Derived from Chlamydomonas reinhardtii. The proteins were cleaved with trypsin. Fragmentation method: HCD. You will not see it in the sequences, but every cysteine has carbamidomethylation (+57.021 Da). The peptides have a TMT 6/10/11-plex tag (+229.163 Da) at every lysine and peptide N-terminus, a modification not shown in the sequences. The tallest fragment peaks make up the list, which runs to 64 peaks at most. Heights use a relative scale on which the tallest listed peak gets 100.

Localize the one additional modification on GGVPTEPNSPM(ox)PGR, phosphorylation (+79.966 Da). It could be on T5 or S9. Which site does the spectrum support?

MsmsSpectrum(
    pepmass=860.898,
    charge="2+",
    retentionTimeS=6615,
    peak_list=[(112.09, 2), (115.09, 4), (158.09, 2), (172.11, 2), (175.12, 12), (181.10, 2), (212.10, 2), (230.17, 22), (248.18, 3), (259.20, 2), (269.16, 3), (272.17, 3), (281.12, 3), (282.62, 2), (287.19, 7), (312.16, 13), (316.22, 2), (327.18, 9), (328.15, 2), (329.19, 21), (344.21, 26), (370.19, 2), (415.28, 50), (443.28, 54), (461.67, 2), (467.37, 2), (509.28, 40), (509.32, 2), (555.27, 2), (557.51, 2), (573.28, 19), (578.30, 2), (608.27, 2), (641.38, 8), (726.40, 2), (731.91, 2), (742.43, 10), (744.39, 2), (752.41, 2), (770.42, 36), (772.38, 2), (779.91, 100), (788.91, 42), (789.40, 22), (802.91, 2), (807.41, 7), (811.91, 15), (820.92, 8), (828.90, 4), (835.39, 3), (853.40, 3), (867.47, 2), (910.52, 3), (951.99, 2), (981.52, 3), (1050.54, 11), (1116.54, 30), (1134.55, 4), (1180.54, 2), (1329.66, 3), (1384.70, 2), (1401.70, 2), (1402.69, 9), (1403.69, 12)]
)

The modified residue is S9: GGVPTEPNS(ph)PM(ox)PGR. Ion(s) b5 at 641.38, b6 at 770.42 and b8 at 981.52: match for S9, no match for T5.

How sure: firm
Ions assigned: {"imm. R-NH3": 112.09, "y1-NH3": 158.09, "y1": 175.12, "int. PN": 212.10, "whole tag": 230.17, "a1": 259.20, "b1": 287.19, "y3-NH3": 312.16, "a2": 316.22, "int. PTE": 328.15, "y3": 329.19, "b2": 344.21, "a3": 415.28, "b3": 443.28, "y5-CH4SO": 509.28, "y5": 573.28, "b5": 641.38, "a6": 742.43, "b6-H2O": 752.41, "b6": 770.42, "precursor-H3PO4++": 811.91, "precursor-CH4SO++": 828.90, "y8-H3PO4": 853.40, "b7": 867.47, "b8": 981.52, "b9-H3PO4": 1050.54, "y11-H3PO4": 1180.54}